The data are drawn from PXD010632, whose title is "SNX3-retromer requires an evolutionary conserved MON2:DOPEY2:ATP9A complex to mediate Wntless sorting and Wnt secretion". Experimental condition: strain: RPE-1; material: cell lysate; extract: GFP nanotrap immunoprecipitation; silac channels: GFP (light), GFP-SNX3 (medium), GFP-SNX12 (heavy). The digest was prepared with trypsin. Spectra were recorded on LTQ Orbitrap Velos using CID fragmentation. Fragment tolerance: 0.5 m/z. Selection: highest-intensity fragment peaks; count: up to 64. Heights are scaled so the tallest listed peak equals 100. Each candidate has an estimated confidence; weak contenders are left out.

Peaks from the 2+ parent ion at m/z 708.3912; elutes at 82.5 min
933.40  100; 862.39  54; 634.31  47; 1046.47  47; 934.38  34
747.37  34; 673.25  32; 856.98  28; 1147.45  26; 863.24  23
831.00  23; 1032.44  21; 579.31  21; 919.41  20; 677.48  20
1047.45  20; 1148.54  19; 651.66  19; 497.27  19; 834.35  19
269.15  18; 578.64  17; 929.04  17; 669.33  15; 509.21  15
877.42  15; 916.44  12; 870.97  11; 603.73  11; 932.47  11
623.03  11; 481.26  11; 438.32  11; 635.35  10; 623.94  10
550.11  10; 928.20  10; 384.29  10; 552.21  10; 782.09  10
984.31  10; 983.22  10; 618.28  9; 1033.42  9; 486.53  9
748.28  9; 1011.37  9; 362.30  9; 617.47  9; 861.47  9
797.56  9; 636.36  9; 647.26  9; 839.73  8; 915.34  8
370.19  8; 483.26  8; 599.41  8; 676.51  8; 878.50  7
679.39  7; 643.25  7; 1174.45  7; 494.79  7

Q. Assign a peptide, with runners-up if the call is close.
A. LGAQLADLHLDNK[Label:13C(6)15N(2)] (confidence 0.99)

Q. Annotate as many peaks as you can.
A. 269.15: y2; 370.19: b4; 384.29: y3; 483.26: b5; 497.27: y4; 634.31: y5; 635.35: y5 isotope; 669.33: b7; 747.37: y6; 748.28: y6 isotope; 862.39: y7; 863.24: y7 isotope; 916.44: y8-NH3; 919.41: b9; 933.40: y8; 934.38: y8 isotope; 1032.44: b10; 1033.42: b10 isotope; 1046.47: y9; 1047.45: y9 isotope; 1147.45: b11; 1148.54: b11 isotope; 1174.45: y10